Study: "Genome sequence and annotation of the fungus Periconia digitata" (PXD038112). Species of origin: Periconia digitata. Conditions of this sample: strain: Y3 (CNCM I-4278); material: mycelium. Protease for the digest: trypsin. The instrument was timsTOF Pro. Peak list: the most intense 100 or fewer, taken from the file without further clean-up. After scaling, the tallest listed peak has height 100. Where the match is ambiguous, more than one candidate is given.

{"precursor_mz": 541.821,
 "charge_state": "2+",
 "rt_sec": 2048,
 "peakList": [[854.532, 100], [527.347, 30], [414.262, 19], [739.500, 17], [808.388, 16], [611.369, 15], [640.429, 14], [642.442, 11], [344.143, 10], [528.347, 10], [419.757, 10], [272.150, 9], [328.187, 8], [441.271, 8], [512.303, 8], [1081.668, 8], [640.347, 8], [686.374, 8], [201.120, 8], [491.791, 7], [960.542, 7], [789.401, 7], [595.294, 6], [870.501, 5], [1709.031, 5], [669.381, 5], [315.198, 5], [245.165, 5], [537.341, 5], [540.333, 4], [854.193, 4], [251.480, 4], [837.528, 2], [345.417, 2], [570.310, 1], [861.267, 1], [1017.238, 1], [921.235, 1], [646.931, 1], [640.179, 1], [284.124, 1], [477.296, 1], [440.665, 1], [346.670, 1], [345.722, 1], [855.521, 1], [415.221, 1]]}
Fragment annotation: y3 = 315.198, y4 = 414.262, y5 = 527.347, y6 = 640.429, y7 = 739.500, y8 = 854.532, b3 = 344.143, b6 = 669.381, a2 = 201.120, y5 M+1 = 528.347
First choice: DIDVILVAPK
Chance of being right: 99%
PTMs: none | Monoisotopic mass: 1081.6383 Da | Explained intensity: 55% | From protein: Ketol-acid reductoisomerase, mitochondrial (PDIGIT_LOCUS3284, A0A9W4XM89) | Taxon: Periconia digitata | Neutral mass: 1081.627 Da | Order not fixed by the main ion series: D1-I2, A8-K10